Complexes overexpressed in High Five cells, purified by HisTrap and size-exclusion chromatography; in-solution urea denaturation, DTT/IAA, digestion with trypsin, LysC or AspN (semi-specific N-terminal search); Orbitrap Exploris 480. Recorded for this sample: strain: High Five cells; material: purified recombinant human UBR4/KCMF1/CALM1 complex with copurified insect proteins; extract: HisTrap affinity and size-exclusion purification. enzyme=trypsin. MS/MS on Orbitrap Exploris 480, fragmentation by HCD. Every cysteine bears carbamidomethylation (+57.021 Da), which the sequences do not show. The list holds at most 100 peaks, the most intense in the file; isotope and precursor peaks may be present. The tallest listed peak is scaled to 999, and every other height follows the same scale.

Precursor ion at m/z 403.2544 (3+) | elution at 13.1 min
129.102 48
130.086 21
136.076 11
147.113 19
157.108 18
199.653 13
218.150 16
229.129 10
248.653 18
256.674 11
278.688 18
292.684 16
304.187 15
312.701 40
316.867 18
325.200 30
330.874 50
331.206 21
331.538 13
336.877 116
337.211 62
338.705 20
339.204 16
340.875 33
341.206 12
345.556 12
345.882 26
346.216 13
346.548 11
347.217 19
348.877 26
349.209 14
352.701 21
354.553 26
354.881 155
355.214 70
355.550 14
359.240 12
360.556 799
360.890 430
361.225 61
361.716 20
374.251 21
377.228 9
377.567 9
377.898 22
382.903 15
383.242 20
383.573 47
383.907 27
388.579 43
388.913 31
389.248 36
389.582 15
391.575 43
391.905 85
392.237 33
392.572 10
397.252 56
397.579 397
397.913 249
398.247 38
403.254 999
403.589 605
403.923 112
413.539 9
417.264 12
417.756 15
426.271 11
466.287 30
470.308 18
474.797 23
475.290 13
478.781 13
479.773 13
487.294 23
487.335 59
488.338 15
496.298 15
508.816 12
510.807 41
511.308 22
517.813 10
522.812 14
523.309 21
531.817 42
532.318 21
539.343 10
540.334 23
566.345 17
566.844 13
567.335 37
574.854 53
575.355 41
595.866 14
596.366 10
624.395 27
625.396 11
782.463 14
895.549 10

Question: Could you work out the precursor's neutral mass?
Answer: That works out to 1206.741 Da: (m/z − 1.00728) × 3.

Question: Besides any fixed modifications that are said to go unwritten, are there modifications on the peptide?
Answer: Modifications to report: none.

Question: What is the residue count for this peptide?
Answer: Number of residues: 10.

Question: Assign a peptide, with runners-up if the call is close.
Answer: RRLGTHIRAK, high, 99%

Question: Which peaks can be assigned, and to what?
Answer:
  129.102 y1-H2O+
  130.086 y1-NH3+
  147.113 y1+
  157.108 b2++
  218.150 y2+
  292.684 b5++
  304.187 y5-NH3++
  312.701 y5++
  352.701 b6-NH3++
  374.251 y3+
  397.252 precursor-H2O+++
  397.579 precursor-NH3+++
  397.913 precursor-NH3+++ 13C
  398.247 precursor-NH3+++ 13C2
  403.254 precursor+++
  403.589 precursor+++ 13C
  403.923 precursor+++ 13C2
  417.756 b7++
  466.287 b4-NH3+
  470.308 y4-NH3+
  487.294 b8-NH3++
  487.335 y4+
  488.338 y4+ 13C
  517.813 y9-NH3++
  522.812 b9-NH3++
  567.335 b5-NH3+
  624.395 y5+
  625.396 y5+ 13C
  782.463 y7+
  895.549 y8+

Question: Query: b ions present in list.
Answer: b2, b5 and b7.